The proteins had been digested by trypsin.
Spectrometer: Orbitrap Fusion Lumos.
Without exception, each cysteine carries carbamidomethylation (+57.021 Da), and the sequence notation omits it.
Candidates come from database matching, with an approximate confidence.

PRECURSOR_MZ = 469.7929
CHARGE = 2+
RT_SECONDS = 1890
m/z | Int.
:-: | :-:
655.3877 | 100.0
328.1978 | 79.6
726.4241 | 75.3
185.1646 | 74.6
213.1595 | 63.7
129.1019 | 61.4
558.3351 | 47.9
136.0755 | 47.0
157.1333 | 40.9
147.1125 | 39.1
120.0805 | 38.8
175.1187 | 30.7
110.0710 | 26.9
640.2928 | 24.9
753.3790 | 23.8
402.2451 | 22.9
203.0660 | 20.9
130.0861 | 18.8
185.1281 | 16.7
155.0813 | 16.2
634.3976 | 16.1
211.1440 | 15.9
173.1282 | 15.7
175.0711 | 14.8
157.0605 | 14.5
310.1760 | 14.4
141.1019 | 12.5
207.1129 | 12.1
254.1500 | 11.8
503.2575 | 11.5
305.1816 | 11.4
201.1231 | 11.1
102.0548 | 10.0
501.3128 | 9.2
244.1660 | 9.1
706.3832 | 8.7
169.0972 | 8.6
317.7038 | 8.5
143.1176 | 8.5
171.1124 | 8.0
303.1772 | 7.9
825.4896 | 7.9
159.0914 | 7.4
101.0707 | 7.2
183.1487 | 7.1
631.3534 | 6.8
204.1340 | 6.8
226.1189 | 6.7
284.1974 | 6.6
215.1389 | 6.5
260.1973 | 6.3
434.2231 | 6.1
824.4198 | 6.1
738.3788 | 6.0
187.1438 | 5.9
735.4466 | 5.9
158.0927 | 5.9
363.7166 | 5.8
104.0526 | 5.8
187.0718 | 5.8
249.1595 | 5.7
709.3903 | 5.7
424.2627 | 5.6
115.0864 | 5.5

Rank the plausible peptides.
1. LVAPGVVGAR (high)

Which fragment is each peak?
m/z 141.10: int. AP-CO
m/z 143.12: int. VA-CO
m/z 155.08: int. PG
m/z 158.09: y1-NH3
m/z 169.10: int. AP
m/z 171.11: int. VA
m/z 175.12: y1
m/z 185.16: a2
m/z 213.16: b2
m/z 226.12: int. APG
m/z 254.15: int. PGV
m/z 284.20: b3
m/z 303.18: y3
m/z 328.20: y7(2+)
m/z 363.72: y8(2+)
m/z 402.25: y4
m/z 501.31: y5
m/z 558.34: y6
m/z 655.39: y7
m/z 726.42: y8
m/z 825.49: y9

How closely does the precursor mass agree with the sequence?
The mass error is +0.4 ppm, as the calculated m/z is 469.7927.